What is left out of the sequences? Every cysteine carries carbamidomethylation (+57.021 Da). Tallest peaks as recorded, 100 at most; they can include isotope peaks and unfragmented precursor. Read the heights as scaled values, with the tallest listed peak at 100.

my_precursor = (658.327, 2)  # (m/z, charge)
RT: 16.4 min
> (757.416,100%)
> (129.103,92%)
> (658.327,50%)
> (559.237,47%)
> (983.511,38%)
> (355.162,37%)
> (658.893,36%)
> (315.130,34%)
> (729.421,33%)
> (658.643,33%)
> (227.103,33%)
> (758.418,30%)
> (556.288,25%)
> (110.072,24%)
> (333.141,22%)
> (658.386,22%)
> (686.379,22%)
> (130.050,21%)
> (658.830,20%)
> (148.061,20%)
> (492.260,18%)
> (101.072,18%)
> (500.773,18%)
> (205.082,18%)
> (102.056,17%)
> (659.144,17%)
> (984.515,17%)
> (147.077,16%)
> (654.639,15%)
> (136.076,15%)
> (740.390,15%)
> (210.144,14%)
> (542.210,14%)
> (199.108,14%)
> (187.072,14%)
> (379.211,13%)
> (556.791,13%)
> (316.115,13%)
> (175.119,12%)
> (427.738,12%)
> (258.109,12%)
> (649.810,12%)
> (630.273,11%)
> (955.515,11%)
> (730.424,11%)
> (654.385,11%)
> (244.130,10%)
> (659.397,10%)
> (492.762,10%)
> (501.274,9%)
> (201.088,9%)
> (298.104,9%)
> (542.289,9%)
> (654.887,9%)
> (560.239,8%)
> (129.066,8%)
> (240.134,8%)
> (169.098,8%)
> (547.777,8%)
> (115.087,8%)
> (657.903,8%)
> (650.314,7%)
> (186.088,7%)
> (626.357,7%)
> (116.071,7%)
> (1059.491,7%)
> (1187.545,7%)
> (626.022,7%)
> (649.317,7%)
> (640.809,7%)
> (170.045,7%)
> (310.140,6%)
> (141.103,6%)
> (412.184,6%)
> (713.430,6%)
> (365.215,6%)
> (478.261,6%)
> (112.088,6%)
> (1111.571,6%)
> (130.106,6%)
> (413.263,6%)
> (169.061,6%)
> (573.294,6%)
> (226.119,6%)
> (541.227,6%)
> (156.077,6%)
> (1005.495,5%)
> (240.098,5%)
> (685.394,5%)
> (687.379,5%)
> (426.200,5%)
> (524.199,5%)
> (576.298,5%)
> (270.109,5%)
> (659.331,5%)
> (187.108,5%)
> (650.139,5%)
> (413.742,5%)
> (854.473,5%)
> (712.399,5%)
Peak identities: 101.072 is imm. Q, 102.056 is imm. E, 112.088 is imm. R-17, 130.050 is y1-18, 141.103 is int. AP-28, 148.061 is y1, 169.098 is int. AP, 186.088 is int. QG, 187.072 is y2-18, 199.108 is int. PE-28, 205.082 is y2, 227.103 is int. PE, 240.098 is int. EQ-18, 240.134 is b2-17, 258.109 is int. EQ, 315.130 is y3-18, 316.115 is y3-17, 333.141 is y3, 355.162 is int. PEQ, 379.211 is b6^2, 412.184 is int. PEQG, 413.263 is b3, 426.200 is int. APEQ, 427.738 is b7^2, 492.260 is b8^2, 492.762 is b8^2+i, 541.227 is y5-18, 542.210 is y5-17, 547.777 is b9-17^2, 556.288 is b9^2, 556.791 is b9^2+i, 559.237 is y5, 560.239 is y5+i, 573.294 is b4, 630.273 is y6, 649.317 is prec-18^2, 649.810 is prec-17^2, 650.314 is prec-17^2+i, 658.327 is prec^2, 658.386 is a5, 658.830 is prec^2+i, 659.331 is prec^2+2i, 686.379 is b5, 687.379 is b5+i, 729.421 is a6, 730.424 is a6+i, 740.390 is b6-17, 757.416 is b6, 758.418 is b6+i, 854.473 is b7, 955.515 is a8, 983.511 is b8, 984.515 is b8+i, 1059.491 is y9, 1111.571 is b9, 1187.545 is y10
Peptide call: KQRCIAPEQGE
Assignment confidence: 99%
Lower-ranked matches: none found
Modifications: only the fixed ones; Backbone bonds with an ion: 10 of 10; Observed mass: 1314.639 Da; Residues the ladder does not order: none

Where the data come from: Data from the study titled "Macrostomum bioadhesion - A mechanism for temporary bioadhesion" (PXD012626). Taxon: Macrostomum lignano. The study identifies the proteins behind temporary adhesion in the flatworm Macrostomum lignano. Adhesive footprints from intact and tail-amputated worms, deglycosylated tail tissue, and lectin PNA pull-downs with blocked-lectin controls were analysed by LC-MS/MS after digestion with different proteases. Sample conditions: strain: DV1; material: tail tissue; extract: deglycosylated. Cleavage enzyme: Lys-N. Acquired on Q Exactive with HCD.